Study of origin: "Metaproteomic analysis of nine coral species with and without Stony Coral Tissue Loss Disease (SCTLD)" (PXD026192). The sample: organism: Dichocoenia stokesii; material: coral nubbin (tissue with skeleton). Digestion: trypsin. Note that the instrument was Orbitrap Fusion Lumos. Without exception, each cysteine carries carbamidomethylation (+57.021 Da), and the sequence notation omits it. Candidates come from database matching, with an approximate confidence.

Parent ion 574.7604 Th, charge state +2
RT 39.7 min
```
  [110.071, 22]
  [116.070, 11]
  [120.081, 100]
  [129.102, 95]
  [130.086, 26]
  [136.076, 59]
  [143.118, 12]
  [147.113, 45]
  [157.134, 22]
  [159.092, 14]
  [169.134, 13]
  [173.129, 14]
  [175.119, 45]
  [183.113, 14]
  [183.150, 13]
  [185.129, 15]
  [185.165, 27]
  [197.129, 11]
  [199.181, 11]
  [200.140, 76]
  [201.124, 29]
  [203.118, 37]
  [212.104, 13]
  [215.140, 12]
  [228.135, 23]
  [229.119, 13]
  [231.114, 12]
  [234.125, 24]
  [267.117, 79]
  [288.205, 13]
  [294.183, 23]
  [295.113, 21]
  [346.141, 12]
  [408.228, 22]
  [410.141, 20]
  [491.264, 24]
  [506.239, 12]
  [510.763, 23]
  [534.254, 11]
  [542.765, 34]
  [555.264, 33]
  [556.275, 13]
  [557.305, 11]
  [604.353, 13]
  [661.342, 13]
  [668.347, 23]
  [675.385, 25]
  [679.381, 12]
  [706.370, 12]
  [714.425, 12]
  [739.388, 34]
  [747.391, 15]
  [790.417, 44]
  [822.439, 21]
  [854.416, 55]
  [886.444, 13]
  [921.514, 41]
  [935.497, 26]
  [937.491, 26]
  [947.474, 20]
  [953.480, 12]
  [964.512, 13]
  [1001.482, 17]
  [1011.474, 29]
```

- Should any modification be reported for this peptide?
  Yes, as follows: oxidation on M1 and oxidation on M6.

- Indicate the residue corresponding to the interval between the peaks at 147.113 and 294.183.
  A difference of 147.070 is observed; it matches phenylalanine (F), residue mass 147.068.

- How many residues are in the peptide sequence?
  Peptide length = 9 residues.

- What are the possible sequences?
  M[Oxidation]FDAIM[Oxidation]NFK, 99%

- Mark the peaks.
  m/z 147.113: y1
m/z 294.183: y2
m/z 408.228: y3
m/z 555.264: y4
m/z 668.347: y5
m/z 739.388: y6
m/z 854.416: y7
m/z 1001.482: y8
m/z 295.113: b2
m/z 410.141: b3
m/z 129.102: y1-H2O
m/z 130.086: y1-NH3
m/z 491.264: y4-CH4SO
m/z 604.353: y5-CH4SO
m/z 675.385: y6-CH4SO
m/z 790.417: y7-CH4SO
m/z 937.491: y8-CH4SO
m/z 231.114: b2-CH4SO
m/z 346.141: b3-CH4SO
m/z 267.117: a2
m/z 542.765: p-CH4SO++
m/z 120.081: imm. F

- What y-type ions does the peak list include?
  y1, y2, y3, y4, y5, y6, y7 and y8.

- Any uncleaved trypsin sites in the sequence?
  Missed cleavages: none.

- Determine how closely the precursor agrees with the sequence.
  Theoretical m/z 574.7594; mass error +1.8 ppm.

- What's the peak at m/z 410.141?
  m/z 410.141 represents b3, namely the first 3 residues (MFD), charge 1+.